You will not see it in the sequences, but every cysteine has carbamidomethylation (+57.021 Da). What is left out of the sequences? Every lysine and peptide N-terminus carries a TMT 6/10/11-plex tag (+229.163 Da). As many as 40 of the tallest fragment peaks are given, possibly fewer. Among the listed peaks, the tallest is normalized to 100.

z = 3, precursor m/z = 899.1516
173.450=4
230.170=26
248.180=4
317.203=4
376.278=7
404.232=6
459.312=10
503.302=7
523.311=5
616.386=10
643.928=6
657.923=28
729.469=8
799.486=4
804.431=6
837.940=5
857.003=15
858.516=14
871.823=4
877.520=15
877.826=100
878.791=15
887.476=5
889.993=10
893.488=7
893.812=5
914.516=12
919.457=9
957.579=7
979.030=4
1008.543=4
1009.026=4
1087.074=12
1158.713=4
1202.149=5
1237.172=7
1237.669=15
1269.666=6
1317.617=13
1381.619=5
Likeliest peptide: SSVLLEVKPWDDETDM[Oxidation]K, good, 95%
Chemical formula: C111[13C]12H198N23[15N]3O38S; Calculated monoisotopic mass: 2694.4395 Da; Cleavages seen: 14 of 16; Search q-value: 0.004
Interpreted peaks: 230.170 (tag ion) | 317.203 (b1) | 376.278 (y1) | 404.232 (b2) | 459.312 (y2-CH4SO) | 503.302 (b3) | 523.311 (y2) | 616.386 (b4) | 657.923 (b8(2+)) | 729.469 (b5) | 799.486 (b10(2+)) | 804.431 (y5-CH4SO) | 857.003 (b11(2+)) | 858.516 (b6) | 877.826 (prec-CH4SO(3+)) | 893.488 (prec-NH3(3+)) | 914.516 (b12(2+)) | 919.457 (y6-CH4SO) | 957.579 (b7) | 979.030 (b13(2+)) | 1087.074 (b15(2+)) | 1317.617 (y9-CH4SO) | 1381.619 (y9)

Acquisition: The sample was taken from Arabidopsis thaliana. Sample conditions: material: seedling. Protein cleavage by trypsin. The instrument was Q Exactive, and the fragmentation method was HCD.